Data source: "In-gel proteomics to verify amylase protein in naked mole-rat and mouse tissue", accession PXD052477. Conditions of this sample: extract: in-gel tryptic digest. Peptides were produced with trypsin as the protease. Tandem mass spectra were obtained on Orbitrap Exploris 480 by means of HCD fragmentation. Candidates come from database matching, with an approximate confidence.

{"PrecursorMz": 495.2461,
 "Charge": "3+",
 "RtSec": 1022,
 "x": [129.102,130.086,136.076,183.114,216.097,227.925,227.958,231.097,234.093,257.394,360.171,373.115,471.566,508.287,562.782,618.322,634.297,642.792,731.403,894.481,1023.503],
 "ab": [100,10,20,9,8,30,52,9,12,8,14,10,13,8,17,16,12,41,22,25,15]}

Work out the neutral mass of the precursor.
1482.716 Da; that is (m/z − 1.00728) times 3.

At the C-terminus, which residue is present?
Lysine (K)

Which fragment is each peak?
129.102 → y1-H2O
130.086 → y1-NH3
136.076 → imm. Y
183.114 → b2-NH3
231.097 → TE internal
360.171 → b3
471.566 → y11+++
562.782 → y9++
618.322 → y5
634.297 → y10-NH3++
642.792 → y10++
731.403 → y6
894.481 → y7
1023.503 → y8

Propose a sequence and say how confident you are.
AKC[Carbamidomethyl]TEYLDRAEK (very high, 99%)